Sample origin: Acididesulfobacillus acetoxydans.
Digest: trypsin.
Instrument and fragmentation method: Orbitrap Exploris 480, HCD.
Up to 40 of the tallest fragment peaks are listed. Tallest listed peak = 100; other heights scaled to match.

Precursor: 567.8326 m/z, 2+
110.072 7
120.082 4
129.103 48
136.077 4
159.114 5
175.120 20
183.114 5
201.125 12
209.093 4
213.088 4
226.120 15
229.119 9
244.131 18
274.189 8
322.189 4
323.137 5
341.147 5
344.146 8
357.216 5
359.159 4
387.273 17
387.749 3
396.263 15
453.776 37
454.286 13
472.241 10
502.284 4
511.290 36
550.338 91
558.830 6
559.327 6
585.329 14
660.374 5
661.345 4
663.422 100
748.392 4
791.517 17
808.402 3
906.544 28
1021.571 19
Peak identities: 136.077 Y immonium, 175.120 y1, 201.125 a2, 229.119 b2, 244.131 int(DK), 274.189 y2, 344.146 b3, 357.216 int(DKL), 359.159 int(DDK), 387.273 y3, 387.749 y6-NH3++, 396.263 y6++, 453.776 y7++, 472.241 b4, 502.284 y8-H2O++, 511.290 y8++, 550.338 y4, 558.830 parent-H2O++, 559.327 parent-H2O++ iso1, 585.329 b5, 663.422 y5, 748.392 b6, 791.517 y6, 906.544 y7, 1021.571 y8
Possible peptides:
1. LDDKLYLVR 0.99
Modifications: none
Precursor error: +5.4 ppm
Share of listed intensity explained: 79%
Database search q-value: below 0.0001
Protein: Ferredoxin-like protein (DEACI_2544, A0A8S0WPF0)
Protein's organism: Acididesulfobacillus acetoxydans
Order taken from the database: none